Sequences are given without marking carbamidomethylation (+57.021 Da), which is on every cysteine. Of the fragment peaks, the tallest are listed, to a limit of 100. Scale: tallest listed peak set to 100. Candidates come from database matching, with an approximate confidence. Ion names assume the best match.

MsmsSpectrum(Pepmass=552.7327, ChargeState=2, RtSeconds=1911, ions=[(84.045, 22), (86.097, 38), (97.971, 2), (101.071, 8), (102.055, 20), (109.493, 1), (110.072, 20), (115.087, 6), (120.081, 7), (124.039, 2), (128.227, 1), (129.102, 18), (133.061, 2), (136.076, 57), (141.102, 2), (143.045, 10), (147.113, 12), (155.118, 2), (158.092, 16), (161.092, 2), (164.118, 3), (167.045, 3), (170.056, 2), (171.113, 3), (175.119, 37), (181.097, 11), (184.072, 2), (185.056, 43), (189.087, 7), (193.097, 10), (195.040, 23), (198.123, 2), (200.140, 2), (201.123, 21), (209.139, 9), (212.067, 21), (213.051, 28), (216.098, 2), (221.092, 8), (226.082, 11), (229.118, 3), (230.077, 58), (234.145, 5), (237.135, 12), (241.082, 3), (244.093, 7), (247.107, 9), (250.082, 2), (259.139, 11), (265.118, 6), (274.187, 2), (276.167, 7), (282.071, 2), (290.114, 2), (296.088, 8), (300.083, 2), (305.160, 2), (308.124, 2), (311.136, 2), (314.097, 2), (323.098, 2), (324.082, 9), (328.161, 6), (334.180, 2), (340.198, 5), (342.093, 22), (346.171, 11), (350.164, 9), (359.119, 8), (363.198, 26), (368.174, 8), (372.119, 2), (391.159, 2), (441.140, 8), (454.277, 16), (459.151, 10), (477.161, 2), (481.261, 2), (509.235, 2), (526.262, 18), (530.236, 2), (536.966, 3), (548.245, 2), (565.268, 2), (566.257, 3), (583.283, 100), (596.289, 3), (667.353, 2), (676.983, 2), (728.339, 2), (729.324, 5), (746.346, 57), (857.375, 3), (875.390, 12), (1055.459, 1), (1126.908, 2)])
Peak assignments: 175.119: y1 +R, 276.167: y2 +T, 363.198: y3 +S, 526.262: y4 +Y, 583.283: y5 +G, 746.346: y6 +Y, 875.390: y7 +E, 230.077: b2 +DN, 359.119: b3 +E, 158.092: y1-NH3, 259.139: y2-NH3, 346.171: y3-NH3, 509.235: y4-NH3, 565.268: y5-H2O, 566.257: y5-NH3, 728.339: y6-H2O, 729.324: y6-NH3, 857.375: y7-H2O, 212.067: b2-H2O, 213.051: b2-NH3, 342.093: b3-NH3, 161.092: int ST-CO, 189.087: int ST, 193.097: int YG-CO, 216.098: int NE-CO, 221.092: int YG, 226.082: int NE-H2O, 244.093: int NE, 290.114: int GYS-H2O, 308.124: int GYS, 84.045: imm. E-H2O, 102.055: imm. E, 136.076: imm. Y
Likeliest peptide: DNEYGYSTR
Confidence in the match: almost certain
Not ruled out: n/a
Formula: C46H65N13O19
Theoretical neutral mass: 1103.4520 Da
Precursor error: -1.0 ppm
Backbone bonds with an ion: 7 of 8
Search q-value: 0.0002
Neutral mass: 1103.451 Da
Cleavage: one end was not made by the enzyme

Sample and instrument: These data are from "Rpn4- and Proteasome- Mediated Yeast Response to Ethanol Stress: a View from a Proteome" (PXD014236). The sample material stems from Saccharomyces cerevisiae. Conditions of this sample: medium: YPD. Proteolysis was carried out with trypsin. The data come from Q Exactive HF.